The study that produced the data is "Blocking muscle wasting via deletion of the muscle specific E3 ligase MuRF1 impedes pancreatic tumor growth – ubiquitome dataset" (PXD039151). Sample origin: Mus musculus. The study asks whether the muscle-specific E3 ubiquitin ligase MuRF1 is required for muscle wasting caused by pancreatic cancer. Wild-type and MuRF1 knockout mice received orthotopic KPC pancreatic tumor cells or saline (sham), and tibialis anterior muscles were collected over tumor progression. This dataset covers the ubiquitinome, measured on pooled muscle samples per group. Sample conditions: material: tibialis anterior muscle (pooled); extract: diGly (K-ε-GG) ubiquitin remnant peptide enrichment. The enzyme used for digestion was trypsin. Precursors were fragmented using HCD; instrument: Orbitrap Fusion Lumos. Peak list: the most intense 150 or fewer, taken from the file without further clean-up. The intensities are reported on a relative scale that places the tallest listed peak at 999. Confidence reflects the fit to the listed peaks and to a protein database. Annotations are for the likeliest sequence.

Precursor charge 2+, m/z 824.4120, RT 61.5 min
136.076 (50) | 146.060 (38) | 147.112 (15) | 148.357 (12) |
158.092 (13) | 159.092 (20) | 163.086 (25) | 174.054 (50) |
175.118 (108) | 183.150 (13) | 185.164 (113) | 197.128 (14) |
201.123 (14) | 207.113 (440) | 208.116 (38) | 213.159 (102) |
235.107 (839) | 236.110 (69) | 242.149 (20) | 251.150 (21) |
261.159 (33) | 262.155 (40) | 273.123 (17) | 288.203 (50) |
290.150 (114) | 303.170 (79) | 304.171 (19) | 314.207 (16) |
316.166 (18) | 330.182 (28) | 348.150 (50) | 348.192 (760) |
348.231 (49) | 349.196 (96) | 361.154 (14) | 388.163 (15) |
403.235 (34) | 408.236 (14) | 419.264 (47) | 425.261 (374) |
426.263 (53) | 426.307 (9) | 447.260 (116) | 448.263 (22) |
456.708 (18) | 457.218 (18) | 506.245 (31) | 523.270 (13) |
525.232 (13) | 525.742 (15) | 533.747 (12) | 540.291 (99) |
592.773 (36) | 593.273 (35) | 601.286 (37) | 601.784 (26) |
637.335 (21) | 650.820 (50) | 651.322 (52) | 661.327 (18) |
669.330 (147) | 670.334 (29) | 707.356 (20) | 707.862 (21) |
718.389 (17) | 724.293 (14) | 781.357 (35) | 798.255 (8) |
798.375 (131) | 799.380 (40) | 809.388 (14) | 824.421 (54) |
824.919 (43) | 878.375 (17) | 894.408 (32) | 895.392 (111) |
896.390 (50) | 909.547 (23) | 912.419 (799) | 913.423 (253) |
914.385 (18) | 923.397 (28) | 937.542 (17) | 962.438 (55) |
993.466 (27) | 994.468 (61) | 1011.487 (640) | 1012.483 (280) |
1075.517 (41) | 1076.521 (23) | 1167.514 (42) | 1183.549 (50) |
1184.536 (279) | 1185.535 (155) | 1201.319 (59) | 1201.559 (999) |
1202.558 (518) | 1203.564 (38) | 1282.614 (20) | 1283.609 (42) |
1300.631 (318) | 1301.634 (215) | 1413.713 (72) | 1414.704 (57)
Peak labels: y9 = 1201.559; b2 = 235.107; y7 = 912.419; b3 = 348.192; y8 = 1011.487; y9 iso1 = 1202.558; a2 = 207.113; y3 = 425.261; y10 = 1300.631; y8 iso1 = 1012.483; y9-NH3 = 1184.536; y7 iso1 = 913.423; y10 iso1 = 1301.634; y9-NH3 iso1 = 1185.535; y5 = 669.330; y6 = 798.375; b4 = 447.260; int VW[Trp->Kynurenin] = 290.150; int LV-CO = 185.164; y7-NH3 = 895.392; y1 = 175.118; int LV = 213.159; y4 = 540.291; b3 iso1 = 349.196; y11 = 1413.713; b2 iso1 = 236.110; y8-NH3 = 994.468; y11 iso1 = 1414.704; y3 iso1 = 426.263; y5-H2O = 651.322; y9-H2O = 1183.549; y7-NH3 iso1 = 896.390; y10++ = 650.820; y2 = 288.203; a4 = 419.264; y10-NH3 = 1283.609; int VW[Trp->Kynurenin]-CO = 262.155; y6 iso1 = 799.380; a2 iso1 = 208.116; y9 iso2 = 1203.564; y9++ = 601.286; y9-NH3++ = 592.773; y9-NH3++ iso1 = 593.273; y6-NH3 = 781.357; int LVW[Trp->Kynurenin] = 403.235; int FL = 261.159; y7-H2O = 894.408; y8++ = 506.245; y5 iso1 = 670.334; b3-H2O = 330.182; y8-H2O = 993.466; y9++ iso1 = 601.784; b4 iso1 = 448.263; int HL = 251.150; b5 = 637.335; y11++ iso1 = 707.862; y10-H2O = 1282.614; y11++ = 707.356; imm. W = 159.092; y7++ = 456.708; b6-H2O = 718.389; y3-NH3 = 408.236; y1-NH3 = 158.092; y4-NH3 = 523.270
ID: SFLVW[Trp->Kynurenin]VNEEDHLR
Confidence: 90%
Modifications: oxidation to kynurenine on W5
Calculated mass: 1646.8053 Da
Precursor mass error: +2.5 ppm
Explained intensity: 90%
Bonds covered: 11 of 12
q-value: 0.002
Source protein: Creatine kinase M-type (Ckm, P07310)
Residues: 224-236
Protein's organism: Mus musculus
Neutral mass: 1646.809 Da